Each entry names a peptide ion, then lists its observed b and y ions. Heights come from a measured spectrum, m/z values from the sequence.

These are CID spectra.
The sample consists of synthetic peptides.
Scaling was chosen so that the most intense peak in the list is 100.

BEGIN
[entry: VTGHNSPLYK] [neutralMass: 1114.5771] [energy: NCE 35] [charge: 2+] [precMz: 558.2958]
# mz,Intensity,assignment
201.123,4,b2
310.176,15,y2
395.204,9,b4
423.260,2,y3
429.727,27,y7++
458.238,84,y8++
485.243,2,b9++
509.247,100,b5
520.313,40,y4
596.279,26,b6
607.345,16,y5
721.388,33,y6
806.416,23,b8
858.447,7,y7
915.468,39,y8
969.479,25,b9
1016.516,4,y9
END

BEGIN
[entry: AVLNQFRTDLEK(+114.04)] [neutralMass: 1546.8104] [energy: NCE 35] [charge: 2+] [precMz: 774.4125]
# mz,Intensity,assignment
261.156,44,y1
284.197,3,b3
390.198,16,y2
398.240,2,b4
415.238,2,b7++
465.761,2,b8++
503.282,28,y3
511.767,2,y7++
523.275,3,b9++
526.298,11,b5
575.796,4,y8++
618.309,7,y4
632.818,30,y9++
644.338,8,b11++
673.367,32,b6
689.360,75,y10++
719.357,21,y5
738.894,8,y11++
829.468,27,b7
875.458,38,y6
930.516,15,b8
1022.527,40,y7
1045.542,43,b9
1150.585,14,y8
1158.627,76,b10
1264.628,18,y9
1287.669,100,b11
1377.712,5,y10
END

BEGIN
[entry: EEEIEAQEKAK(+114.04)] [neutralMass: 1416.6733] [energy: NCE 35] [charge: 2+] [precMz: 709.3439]
# mz,Intensity,assignment
259.092,7,b2
261.156,23,y1
332.193,19,y2
388.135,12,b3
394.717,1,y6++
459.238,3,y7++
460.288,32,y3
501.219,6,b4
515.780,8,y8++
543.751,3,b9++
579.270,4,b10++
580.301,19,y9++
589.330,54,y4
630.262,14,b5
644.823,7,y10++
701.299,100,b6
717.389,17,y5
788.426,57,y6
829.357,11,b7
917.469,52,y7
958.400,11,b8
1030.553,12,y8
1086.495,9,b9
1157.532,28,b10
1159.595,8,y9
END

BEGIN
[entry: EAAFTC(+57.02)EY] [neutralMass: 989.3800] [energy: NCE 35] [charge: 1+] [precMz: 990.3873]
# mz,Intensity,assignment
311.124,1,y2
419.193,5,b4
471.154,44,y3
520.240,18,b5
572.202,64,y4
680.271,29,b6
719.271,54,y5
790.308,61,y6
809.313,100,b7
861.345,1,y7
END

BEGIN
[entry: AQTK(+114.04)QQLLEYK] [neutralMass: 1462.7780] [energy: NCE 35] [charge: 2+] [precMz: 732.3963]
# mz,Intensity,assignment
301.151,2,b3
310.176,30,y2
439.219,24,y3
456.749,2,b7++
513.291,1,b8++
543.289,8,b4
552.303,31,y4
582.325,20,y8++
632.848,100,y9++
659.344,3,b10++
665.387,20,y5
671.347,8,b5
696.878,7,y10++
793.445,17,y6
799.406,10,b6
912.490,17,b7
921.504,35,y7
1025.574,30,b8
1154.616,33,b9
1163.642,17,y8
1264.690,27,y9
1317.680,7,b10
END

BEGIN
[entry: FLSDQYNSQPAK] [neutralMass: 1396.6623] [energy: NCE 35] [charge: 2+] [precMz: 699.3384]
# mz,Intensity,assignment
218.150,2,y2
261.160,24,b2
315.203,73,y3
322.672,1,y6++
348.192,8,b3
443.261,8,y4
463.219,9,b4
468.233,3,y8++
525.746,1,y9++
530.293,24,y5
569.262,26,y10++
591.277,14,b5
625.804,13,y11++
644.336,36,y6
754.341,8,b6
807.400,46,y7
868.384,7,b7
935.458,22,y8
955.416,6,b8
1050.485,21,y9
1083.474,35,b9
1137.517,100,y10
1180.527,1,b10
1250.601,2,y11
1251.564,9,b11
END

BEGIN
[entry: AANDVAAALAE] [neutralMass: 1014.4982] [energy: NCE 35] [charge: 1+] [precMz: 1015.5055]
# mz,Intensity,assignment
471.220,1,b5
474.256,2,y5
542.257,3,b6
545.293,3,y6
613.294,8,b7
684.331,27,b8
797.415,83,b9
868.452,100,b10
944.468,2,y10
END

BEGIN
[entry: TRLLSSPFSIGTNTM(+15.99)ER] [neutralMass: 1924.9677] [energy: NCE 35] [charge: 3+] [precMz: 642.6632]
# mz,Intensity,assignment
304.162,5,y2
378.224,2,b7++
384.171,3,y6++
412.682,7,y7++
451.197,7,y3
451.758,9,b8++
469.224,9,y8++
484.324,4,b4
495.274,18,b9++
512.740,6,y9++
552.245,49,y4
571.356,15,b5
580.327,28,b11++
586.274,2,y10++
630.851,100,b12++
634.801,6,y11++
658.388,8,b6
666.288,16,y5
678.317,4,y12++
687.872,11,b13++
721.833,2,y13++
738.396,6,b14++
767.335,18,y6
778.375,2,y14++
811.914,9,b15++
824.357,45,y7
876.435,7,b16++
902.509,15,b8
937.441,4,y8
989.541,17,b9
1024.473,2,y9
1102.625,17,b10
1159.647,1,b11
END

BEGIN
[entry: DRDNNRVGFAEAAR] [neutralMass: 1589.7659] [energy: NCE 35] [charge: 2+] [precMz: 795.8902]
# mz,Intensity,assignment
317.193,10,y3
387.162,10,b3
602.813,5,y11++
660.326,29,y12++
708.834,48,b13++
721.363,14,y7
738.377,100,y13++
820.431,5,y8
976.532,10,y9
1204.618,24,y11
END